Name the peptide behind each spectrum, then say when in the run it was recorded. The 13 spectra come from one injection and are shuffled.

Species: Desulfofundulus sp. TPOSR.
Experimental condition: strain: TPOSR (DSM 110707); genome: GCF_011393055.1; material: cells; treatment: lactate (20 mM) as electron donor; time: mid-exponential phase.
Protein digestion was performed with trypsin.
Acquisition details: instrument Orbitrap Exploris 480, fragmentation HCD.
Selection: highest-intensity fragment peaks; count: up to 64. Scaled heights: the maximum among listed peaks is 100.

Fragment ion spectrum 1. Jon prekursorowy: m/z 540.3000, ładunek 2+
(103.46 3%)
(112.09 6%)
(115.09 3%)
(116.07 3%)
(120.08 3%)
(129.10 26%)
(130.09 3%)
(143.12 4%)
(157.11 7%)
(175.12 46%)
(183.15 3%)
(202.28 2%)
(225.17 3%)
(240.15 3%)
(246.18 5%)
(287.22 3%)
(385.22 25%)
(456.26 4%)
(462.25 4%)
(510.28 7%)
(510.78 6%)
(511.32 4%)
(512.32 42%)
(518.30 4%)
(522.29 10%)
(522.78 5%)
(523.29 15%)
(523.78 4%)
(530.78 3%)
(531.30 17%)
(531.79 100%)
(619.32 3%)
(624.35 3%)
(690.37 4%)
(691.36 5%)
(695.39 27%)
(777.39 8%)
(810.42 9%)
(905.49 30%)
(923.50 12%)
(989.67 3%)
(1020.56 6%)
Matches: {"RLDAYASKR": "highly likely"}
Fragment matches: 175.12 y1 | 624.35 y5 | 695.39 y6 | 810.42 y7 | 923.50 y8 | 462.25 y8^2 | 385.22 b3 | 456.26 b4 | 619.32 b5 | 690.37 b6 | 777.39 b7 | 905.49 b8 | 157.11 y1-H2O | 531.30 precursor-H2O^2 | 531.79 precursor-NH3^2 | 112.09 imm. R-NH3
Retention time: 8.5 min

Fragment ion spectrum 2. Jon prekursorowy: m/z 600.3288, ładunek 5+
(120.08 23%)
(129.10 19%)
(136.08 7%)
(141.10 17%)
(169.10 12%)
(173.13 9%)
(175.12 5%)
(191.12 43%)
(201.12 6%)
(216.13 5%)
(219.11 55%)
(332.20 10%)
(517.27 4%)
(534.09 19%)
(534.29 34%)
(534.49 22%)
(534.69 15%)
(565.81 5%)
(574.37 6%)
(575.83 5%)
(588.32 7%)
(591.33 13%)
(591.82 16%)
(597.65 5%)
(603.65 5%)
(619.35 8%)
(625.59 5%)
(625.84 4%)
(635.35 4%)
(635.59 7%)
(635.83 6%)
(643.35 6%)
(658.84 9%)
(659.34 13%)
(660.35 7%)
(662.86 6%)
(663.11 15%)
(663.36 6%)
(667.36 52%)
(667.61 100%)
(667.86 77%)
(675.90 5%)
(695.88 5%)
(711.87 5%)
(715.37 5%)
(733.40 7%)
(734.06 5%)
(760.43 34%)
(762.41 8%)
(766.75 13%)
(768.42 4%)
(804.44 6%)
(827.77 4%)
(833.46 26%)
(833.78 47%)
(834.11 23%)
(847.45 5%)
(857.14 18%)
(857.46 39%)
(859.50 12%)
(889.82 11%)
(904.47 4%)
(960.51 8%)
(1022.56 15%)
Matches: {"AFLPASLVERGYVEDLSKYVGETVRAK": "almost certain"}
Fragment matches: 574.37 y5 | 760.43 y7 | 859.50 y8 | 1022.56 y9 | 575.83 y10^2 | 619.35 y11^2 | 675.90 y12^2 | 733.40 y13^2 | 847.45 y15^2 | 766.75 y20^3 | 804.44 y21^3 | 857.14 y23^3 | 534.09 y24^5 | 219.11 b2 | 332.20 b3 | 129.10 y1-H2O | 201.12 y2-NH3 | 667.36 y12-NH3^2 | 534.29 b10-NH3^2 | 191.12 a2 | 120.08 imm. F | 136.08 imm. Y
Retention time: 42.0 min

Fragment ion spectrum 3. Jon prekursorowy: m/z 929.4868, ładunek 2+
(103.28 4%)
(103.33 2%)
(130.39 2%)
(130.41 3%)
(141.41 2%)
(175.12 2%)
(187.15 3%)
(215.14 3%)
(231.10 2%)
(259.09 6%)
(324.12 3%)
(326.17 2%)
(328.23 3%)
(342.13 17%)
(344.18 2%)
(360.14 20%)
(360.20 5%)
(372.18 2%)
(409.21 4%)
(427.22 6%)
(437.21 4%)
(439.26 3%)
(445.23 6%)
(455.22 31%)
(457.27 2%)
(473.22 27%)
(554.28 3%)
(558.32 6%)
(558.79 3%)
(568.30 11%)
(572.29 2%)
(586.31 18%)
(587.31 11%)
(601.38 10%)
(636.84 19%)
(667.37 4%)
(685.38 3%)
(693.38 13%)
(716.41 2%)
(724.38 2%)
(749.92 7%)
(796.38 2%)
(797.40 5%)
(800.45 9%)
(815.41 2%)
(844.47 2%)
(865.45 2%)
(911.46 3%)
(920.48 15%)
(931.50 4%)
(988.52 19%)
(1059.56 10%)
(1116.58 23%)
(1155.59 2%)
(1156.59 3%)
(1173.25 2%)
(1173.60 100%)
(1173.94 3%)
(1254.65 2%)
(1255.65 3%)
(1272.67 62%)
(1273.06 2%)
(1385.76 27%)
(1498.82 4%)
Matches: {"EETIIVGGAGSQDKINAR": "almost certain"}
Fragment matches: 175.12 y1 | 360.20 y3 | 601.38 y5 | 716.41 y6 | 844.47 y7 | 931.50 y8 | 988.52 y9 | 1059.56 y10 | 1116.58 y11 | 558.79 y11^2 | 1173.60 y12 | 587.31 y12^2 | 1272.67 y13 | 636.84 y13^2 | 1385.76 y14 | 693.38 y14^2 | 749.92 y15^2 | 800.45 y16^2 | 259.09 b2 | 360.14 b3 | 473.22 b4 | 586.31 b5 | 685.38 b6 | 1155.59 y12-H2O | 1254.65 y13-H2O | 1255.65 y13-NH3 | 342.13 b3-H2O | 455.22 b4-H2O | 568.30 b5-H2O | 667.37 b6-H2O | 231.10 a2 | 445.23 a4 | 558.32 a5 | 920.48 precursor-H2O^2 | 187.15 internal TI-CO | 215.14 internal TI | 326.17 internal ETI-H2O | 328.23 internal TII | 344.18 internal ETI | 457.27 internal ETII
Retention time: 13.6 min

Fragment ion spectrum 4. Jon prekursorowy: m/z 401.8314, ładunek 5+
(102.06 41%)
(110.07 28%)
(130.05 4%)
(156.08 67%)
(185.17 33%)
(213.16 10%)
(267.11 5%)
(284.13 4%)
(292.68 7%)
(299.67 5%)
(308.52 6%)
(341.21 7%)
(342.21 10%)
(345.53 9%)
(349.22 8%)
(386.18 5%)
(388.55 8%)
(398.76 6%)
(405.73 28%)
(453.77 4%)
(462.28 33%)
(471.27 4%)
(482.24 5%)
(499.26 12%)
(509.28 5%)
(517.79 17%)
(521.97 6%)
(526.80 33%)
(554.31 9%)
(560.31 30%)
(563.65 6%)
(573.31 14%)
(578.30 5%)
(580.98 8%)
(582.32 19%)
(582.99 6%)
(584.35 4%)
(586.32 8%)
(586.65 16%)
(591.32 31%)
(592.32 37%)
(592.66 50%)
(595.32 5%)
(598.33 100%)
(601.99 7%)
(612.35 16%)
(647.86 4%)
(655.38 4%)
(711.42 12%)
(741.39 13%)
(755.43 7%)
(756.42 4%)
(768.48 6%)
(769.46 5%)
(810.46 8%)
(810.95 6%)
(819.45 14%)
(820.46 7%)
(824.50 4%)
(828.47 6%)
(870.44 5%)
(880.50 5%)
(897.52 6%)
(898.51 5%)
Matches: {"VLNDRLLEELERLKQH": "almost certain"}
Fragment matches: 156.08 y1 | 284.13 y2 | 341.21 y5^2 | 810.46 y6 | 405.73 y6^2 | 462.28 y7^2 | 308.52 y7^3 | 526.80 y8^2 | 591.32 y9^2 | 647.86 y10^2 | 521.97 y12^3 | 560.31 y13^3 | 213.16 b2 | 598.33 b5 | 299.67 b5^2 | 711.42 b6 | 824.50 b7 | 267.11 y2-NH3 | 453.77 y7-NH3^2 | 517.79 y8-H2O^2 | 582.32 y9-H2O^2 | 185.17 a2 | 386.18 internal NDR | 499.26 internal LNDR | 102.06 imm. E | 110.07 imm. H
Retention time: 30.4 min

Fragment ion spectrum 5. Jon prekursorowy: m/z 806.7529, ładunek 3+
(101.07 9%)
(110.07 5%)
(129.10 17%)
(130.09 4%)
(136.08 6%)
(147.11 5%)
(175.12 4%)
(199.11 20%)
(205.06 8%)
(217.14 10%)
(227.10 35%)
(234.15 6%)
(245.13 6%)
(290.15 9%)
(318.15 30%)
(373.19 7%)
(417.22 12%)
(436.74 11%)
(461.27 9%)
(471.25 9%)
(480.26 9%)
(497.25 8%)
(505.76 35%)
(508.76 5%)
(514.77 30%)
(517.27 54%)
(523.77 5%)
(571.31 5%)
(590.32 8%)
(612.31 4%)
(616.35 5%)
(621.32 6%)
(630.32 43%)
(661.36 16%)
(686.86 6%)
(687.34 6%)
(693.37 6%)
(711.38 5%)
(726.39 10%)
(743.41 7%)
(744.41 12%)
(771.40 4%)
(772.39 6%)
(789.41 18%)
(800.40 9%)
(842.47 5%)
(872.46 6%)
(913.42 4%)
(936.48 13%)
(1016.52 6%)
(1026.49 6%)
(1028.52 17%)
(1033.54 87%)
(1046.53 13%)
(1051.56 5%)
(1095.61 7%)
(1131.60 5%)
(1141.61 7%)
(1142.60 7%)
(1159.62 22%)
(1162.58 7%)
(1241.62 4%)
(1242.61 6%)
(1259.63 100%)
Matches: {"M[+15.9949]GIVKAQQSSLPEPFQAENLSK": "almost certain"}
Fragment matches: 147.11 y1 | 234.15 y2 | 461.27 y4 | 590.32 y5 | 661.36 y6 | 789.41 y7 | 936.48 y8 | 1033.54 y9 | 517.27 y9^2 | 1162.58 y10 | 1259.63 y11 | 630.32 y11^2 | 686.86 y12^2 | 205.06 b2 | 318.15 b3 | 417.22 b4 | 616.35 b6 | 744.41 b7 | 436.74 b8^2 | 480.26 b9^2 | 1046.53 b10 | 523.77 b10^2 | 1159.62 b11 | 129.10 y1-H2O | 130.09 y1-NH3 | 771.40 y7-H2O | 772.39 y7-NH3 | 1016.52 y9-NH3 | 508.76 y9-NH3^2 | 1241.62 y11-H2O | 1242.61 y11-NH3 | 621.32 y11-H2O^2 | 471.25 b9-H2O^2 | 1028.52 b10-H2O | 514.77 b10-H2O^2 | 1141.61 b11-H2O | 1142.60 b11-NH3 | 571.31 b11-H2O^2 | 290.15 a3 | 199.11 internal PE-CO | 217.14 internal PF-CO | 227.10 internal PE | 245.13 internal PF | 373.19 internal PFQ | 101.07 imm. Q
Retention time: 26.7 min

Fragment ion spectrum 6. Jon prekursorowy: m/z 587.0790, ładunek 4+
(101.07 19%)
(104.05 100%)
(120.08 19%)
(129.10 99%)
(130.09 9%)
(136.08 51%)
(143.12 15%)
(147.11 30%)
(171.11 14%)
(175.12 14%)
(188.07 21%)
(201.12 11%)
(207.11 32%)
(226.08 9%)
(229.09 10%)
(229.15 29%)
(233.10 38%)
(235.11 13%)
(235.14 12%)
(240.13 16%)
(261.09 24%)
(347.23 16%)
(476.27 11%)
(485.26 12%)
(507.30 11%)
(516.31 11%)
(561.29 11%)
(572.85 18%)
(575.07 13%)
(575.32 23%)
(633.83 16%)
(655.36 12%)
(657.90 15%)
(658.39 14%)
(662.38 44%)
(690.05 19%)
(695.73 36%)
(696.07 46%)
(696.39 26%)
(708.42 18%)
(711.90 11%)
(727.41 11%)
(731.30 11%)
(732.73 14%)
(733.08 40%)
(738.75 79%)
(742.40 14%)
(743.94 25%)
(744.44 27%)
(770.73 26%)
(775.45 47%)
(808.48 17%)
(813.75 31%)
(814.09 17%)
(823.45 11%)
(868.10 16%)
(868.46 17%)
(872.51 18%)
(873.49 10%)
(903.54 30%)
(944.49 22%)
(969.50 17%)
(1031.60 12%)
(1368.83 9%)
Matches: {"MENNLEKATGILQKLSVESLK": "almost certain"}
Fragment matches: 147.11 y1 | 347.23 y3 | 476.27 y4 | 662.38 y6 | 775.45 y7 | 903.54 y8 | 1031.60 y9 | 516.31 y9^2 | 572.85 y10^2 | 657.90 y12^2 | 708.42 y13^2 | 743.94 y14^2 | 872.51 y16^2 | 695.73 y19^3 | 738.75 y20^3 | 261.09 b2 | 731.30 b6 | 129.10 y1-H2O | 130.09 y1-NH3 | 507.30 y9-H2O^2 | 233.10 a2 | 143.12 internal GI-CO | 171.11 internal GI | 201.12 internal LS | 101.07 imm. Q | 104.05 imm. M | 744.44 y14^2 isotope
Retention time: 38.4 min

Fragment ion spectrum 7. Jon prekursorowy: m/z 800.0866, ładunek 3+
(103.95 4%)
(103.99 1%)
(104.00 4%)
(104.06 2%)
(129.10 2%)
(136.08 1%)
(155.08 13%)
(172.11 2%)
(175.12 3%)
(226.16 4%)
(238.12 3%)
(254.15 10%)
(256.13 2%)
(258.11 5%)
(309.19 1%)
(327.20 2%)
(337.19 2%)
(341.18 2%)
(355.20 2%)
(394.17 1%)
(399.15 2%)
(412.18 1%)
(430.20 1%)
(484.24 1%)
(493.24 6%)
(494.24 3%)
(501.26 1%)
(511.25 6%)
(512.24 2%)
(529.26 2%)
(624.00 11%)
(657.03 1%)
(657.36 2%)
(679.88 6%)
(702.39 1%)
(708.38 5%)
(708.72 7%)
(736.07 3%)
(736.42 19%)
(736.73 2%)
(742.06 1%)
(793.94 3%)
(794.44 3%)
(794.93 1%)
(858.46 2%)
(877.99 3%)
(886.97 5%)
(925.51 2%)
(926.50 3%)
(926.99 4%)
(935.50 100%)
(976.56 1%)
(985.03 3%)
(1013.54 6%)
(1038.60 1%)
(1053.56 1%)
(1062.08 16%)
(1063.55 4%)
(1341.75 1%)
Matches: {"SSTPGVPGEDLPGVEQGISFLRR": "almost certain"}
Fragment matches: 175.12 y1 | 679.88 y12^2 | 736.42 y13^2 | 793.94 y14^2 | 858.46 y15^2 | 886.97 y16^2 | 935.50 y17^2 | 985.03 y18^2 | 1013.54 y19^2 | 1062.08 y20^2 | 708.38 y20^3 | 430.20 b5 | 529.26 b6 | 1341.75 y12-NH3 | 926.50 y17-H2O^2 | 926.99 y17-NH3^2 | 1053.56 y20-NH3^2 | 258.11 b3-H2O | 412.18 b5-H2O | 511.25 b6-H2O | 155.08 internal PG | 238.12 internal TPG-H2O | 254.15 internal PGV | 256.13 internal TPG | 355.20 internal TPGV | 399.15 internal PGED | 708.72 y20^3 isotope | 794.44 y14^2 isotope
Retention time: 37.4 min

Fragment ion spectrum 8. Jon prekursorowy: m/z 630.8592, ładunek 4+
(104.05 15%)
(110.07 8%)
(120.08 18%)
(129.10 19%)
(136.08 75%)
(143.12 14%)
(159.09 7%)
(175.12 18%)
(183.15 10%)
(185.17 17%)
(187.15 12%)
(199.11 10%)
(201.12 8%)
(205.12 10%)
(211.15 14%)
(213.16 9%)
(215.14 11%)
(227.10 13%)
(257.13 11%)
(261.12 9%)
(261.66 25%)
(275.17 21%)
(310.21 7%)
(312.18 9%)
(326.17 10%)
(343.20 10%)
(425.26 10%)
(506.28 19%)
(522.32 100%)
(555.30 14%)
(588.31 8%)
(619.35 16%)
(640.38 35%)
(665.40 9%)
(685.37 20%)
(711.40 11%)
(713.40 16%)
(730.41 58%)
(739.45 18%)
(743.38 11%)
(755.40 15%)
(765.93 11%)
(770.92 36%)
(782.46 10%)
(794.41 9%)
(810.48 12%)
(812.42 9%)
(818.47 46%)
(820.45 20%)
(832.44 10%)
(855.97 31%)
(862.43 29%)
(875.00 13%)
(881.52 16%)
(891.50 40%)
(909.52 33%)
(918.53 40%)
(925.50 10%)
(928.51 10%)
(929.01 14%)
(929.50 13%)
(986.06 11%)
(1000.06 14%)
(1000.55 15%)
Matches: {"LGREALVAAVDGRLVDLSYPLHR": "almost certain"}
Fragment matches: 175.12 y1 | 312.18 y2 | 425.26 y3 | 522.32 y4 | 261.66 y4^2 | 685.37 y5 | 343.20 y5^2 | 713.40 y12^2 | 770.92 y13^2 | 820.45 y14^2 | 855.97 y15^2 | 891.50 y16^2 | 640.38 b6 | 739.45 b7 | 810.48 b8 | 881.52 b9 | 818.47 b16^2 | 875.00 b17^2 | 918.53 b18^2 | 1000.06 b19^2 | 755.40 y6-NH3 | 909.52 b18-H2O^2 | 143.12 a2 | 183.15 internal PL-CO | 185.17 internal LV-CO | 201.12 internal LS | 211.15 internal PL | 213.16 internal LV | 261.12 internal YP | 110.07 imm. H | 136.08 imm. Y
Retention time: 34.7 min

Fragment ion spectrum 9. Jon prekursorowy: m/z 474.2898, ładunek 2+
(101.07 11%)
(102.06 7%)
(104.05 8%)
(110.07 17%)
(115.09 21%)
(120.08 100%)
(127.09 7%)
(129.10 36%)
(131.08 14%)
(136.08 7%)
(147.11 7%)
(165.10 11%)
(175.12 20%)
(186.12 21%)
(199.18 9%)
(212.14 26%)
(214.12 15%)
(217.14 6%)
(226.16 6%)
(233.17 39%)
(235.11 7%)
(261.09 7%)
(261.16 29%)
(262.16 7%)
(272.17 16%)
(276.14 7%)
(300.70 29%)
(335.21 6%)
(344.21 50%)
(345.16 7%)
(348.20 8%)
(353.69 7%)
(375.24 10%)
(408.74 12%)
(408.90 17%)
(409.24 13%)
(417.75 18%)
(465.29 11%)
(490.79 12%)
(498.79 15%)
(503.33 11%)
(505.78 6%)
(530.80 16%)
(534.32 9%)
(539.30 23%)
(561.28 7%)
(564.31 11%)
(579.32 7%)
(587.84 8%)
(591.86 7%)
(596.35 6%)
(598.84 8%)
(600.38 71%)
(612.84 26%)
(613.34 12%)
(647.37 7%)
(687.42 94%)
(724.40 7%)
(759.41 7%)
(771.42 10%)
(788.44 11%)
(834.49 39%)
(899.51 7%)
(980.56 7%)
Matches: {"IFSPKLSR": "almost certain"}
Fragment matches: 175.12 y1 | 375.24 y3 | 503.33 y4 | 600.38 y5 | 300.70 y5^2 | 687.42 y6 | 344.21 y6^2 | 834.49 y7 | 417.75 y7^2 | 261.16 b2 | 348.20 b3 | 408.74 y7-H2O^2 | 409.24 y7-NH3^2 | 233.17 a2 | 465.29 precursor-H2O^2 | 226.16 internal PK | 235.11 internal FS | 120.08 imm. F
Retention time: 16.2 min

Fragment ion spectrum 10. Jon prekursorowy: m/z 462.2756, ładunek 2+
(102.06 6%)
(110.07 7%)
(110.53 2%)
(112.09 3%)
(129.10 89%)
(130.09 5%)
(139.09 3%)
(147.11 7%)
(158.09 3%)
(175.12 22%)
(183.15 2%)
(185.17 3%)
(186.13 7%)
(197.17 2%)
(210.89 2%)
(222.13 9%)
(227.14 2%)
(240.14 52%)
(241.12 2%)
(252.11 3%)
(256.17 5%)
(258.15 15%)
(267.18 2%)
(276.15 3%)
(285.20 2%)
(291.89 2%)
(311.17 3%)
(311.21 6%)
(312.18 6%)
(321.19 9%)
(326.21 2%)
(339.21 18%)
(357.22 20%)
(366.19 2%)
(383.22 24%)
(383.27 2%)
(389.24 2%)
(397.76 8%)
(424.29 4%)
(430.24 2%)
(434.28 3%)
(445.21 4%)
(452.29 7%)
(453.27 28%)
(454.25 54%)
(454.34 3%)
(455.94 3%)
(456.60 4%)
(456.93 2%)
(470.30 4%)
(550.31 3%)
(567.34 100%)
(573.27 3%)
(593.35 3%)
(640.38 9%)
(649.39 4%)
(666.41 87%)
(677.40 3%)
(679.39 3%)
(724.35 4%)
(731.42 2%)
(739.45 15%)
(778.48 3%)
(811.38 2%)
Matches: {"EKVLAAHR": "almost certain"}
Fragment matches: 175.12 y1 | 312.18 y2 | 383.22 y3 | 454.25 y4 | 567.34 y5 | 666.41 y6 | 397.76 y7^2 | 258.15 b2 | 357.22 b3 | 470.30 b4 | 158.09 y1-NH3 | 366.19 y3-NH3 | 550.31 y5-NH3 | 649.39 y6-NH3 | 389.24 y7-NH3^2 | 240.14 b2-H2O | 241.12 b2-NH3 | 339.21 b3-H2O | 452.29 b4-H2O | 227.14 b4-NH3^2 | 731.42 b7-H2O | 102.06 a1 | 453.27 precursor-H2O^2 | 256.17 internal LAA | 110.07 imm. H | 112.09 imm. R-NH3
Retention time: 6.7 min

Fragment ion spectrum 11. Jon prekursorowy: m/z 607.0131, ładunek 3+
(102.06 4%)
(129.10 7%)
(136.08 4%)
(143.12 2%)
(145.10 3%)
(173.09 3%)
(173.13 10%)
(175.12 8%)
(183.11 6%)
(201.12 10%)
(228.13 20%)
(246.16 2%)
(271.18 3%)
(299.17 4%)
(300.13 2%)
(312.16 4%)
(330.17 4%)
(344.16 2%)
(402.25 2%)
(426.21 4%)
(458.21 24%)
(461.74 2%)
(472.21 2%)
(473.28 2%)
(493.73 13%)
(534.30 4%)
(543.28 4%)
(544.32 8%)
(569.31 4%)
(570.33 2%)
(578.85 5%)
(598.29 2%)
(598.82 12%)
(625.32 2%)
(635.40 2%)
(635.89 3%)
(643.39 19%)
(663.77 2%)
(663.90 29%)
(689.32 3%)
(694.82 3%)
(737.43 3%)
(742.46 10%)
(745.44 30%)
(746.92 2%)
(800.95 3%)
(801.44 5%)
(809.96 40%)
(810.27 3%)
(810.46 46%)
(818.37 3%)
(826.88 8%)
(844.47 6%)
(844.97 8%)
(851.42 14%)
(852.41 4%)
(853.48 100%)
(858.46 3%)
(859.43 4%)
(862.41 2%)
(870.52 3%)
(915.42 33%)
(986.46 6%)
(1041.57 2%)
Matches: {"ISEYGLQLREKQKAR": "almost certain"}
Fragment matches: 175.12 y1 | 246.16 y2 | 578.85 y9^2 | 635.40 y10^2 | 663.90 y11^2 | 745.44 y12^2 | 809.96 y13^2 | 853.48 y14^2 | 201.12 b2 | 330.17 b3 | 570.33 y9-NH3^2 | 800.95 y13-H2O^2 | 801.44 y13-NH3^2 | 844.47 y14-H2O^2 | 844.97 y14-NH3^2 | 183.11 b2-H2O | 312.16 b3-H2O | 173.13 a2 | 299.17 internal GLQ | 102.06 imm. E | 136.08 imm. Y | 810.46 y13^2 isotope
Likely also present: TAGNQVVAAGVAR/2 at m/z 607.34, with 173.09 b2 | 344.16 b4 | 402.25 y4 | 472.21 b5 | 473.28 y5 | 544.32 y6 | 643.39 y7 | 742.46 y8 | 870.52 y9
Retention time: 13.5 min

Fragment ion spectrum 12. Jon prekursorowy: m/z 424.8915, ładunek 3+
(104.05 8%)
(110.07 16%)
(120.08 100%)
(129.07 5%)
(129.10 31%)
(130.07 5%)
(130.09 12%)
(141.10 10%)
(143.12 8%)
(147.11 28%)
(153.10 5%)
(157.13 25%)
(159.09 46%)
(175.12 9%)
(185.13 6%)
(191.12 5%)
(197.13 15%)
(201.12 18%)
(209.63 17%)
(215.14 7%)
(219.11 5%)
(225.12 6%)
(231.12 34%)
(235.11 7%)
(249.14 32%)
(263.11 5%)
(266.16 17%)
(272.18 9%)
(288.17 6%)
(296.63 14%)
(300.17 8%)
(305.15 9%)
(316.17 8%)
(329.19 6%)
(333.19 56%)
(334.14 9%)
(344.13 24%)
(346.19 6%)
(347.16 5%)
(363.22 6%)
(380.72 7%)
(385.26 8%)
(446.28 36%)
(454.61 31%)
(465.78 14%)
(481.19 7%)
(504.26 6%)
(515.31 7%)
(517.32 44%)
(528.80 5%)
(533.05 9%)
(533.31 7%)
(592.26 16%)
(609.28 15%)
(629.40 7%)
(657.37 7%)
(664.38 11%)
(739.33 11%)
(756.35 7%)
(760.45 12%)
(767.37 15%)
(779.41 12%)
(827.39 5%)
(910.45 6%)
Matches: {"KHPMDFALWK": "almost certain"}
Fragment matches: 147.11 y1 | 333.19 y2 | 446.28 y3 | 517.32 y4 | 664.38 y5 | 779.41 y6 | 910.45 y7 | 504.26 y8^2 | 266.16 b2 | 363.22 b3 | 609.28 b5 | 305.15 b5^2 | 756.35 b6 | 827.39 b7 | 129.10 y1-H2O | 130.09 y1-NH3 | 316.17 y2-NH3 | 249.14 b2-NH3 | 346.19 b3-NH3 | 592.26 b5-NH3 | 296.63 b5-NH3^2 | 739.33 b6-NH3 | 157.13 internal AL-CO | 185.13 internal AL | 191.12 internal FA-CO | 219.11 internal FA | 272.18 internal LW-CO | 300.17 internal LW | 334.14 internal DFA | 344.13 internal PMD | 481.19 internal HPMD | 104.05 imm. M | 110.07 imm. H | 120.08 imm. F | 159.09 imm. W
Retention time: 25.6 min

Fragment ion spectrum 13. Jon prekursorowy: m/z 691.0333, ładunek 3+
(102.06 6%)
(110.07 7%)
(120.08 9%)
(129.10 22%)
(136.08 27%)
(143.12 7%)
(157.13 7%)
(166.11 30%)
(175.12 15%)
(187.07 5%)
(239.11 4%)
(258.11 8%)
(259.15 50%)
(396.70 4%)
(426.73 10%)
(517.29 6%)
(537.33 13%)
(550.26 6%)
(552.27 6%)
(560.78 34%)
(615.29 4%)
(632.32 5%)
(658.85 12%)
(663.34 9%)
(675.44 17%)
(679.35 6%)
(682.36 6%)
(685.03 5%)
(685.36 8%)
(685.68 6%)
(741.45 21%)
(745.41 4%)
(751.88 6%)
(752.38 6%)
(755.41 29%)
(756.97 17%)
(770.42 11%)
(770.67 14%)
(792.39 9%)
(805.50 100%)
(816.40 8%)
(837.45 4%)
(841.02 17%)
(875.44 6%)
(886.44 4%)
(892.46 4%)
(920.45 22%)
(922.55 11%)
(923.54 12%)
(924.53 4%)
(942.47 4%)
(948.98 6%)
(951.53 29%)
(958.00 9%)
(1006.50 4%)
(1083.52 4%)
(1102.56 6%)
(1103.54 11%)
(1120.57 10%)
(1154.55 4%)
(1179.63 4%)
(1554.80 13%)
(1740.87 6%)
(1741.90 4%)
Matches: {"GILREGEPVPMFIDGERR": "almost certain"}
Fragment matches: 175.12 y1 | 166.11 y2^2 | 517.29 y4 | 259.15 y4^2 | 632.32 y5 | 745.41 y6 | 892.46 y7 | 1120.57 y9 | 560.78 y9^2 | 658.85 y11^2 | 751.88 y13^2 | 816.40 y14^2 | 755.41 b7 | 426.73 b8^2 | 951.53 b9 | 1179.63 b11 | 1554.80 b14 | 1740.87 b16 | 948.98 b17^2 | 615.29 y5-NH3 | 875.44 y7-NH3 | 1102.56 y9-H2O | 1103.54 y9-NH3 | 552.27 y9-NH3^2 | 942.47 y16-NH3^2 | 143.12 a2 | 923.54 a9 | 685.03 precursor-H2O^3 | 685.36 precursor-NH3^3 | 187.07 internal EG | 102.06 imm. E | 120.08 imm. F | 752.38 y13^2 isotope
Retention time: 27.8 min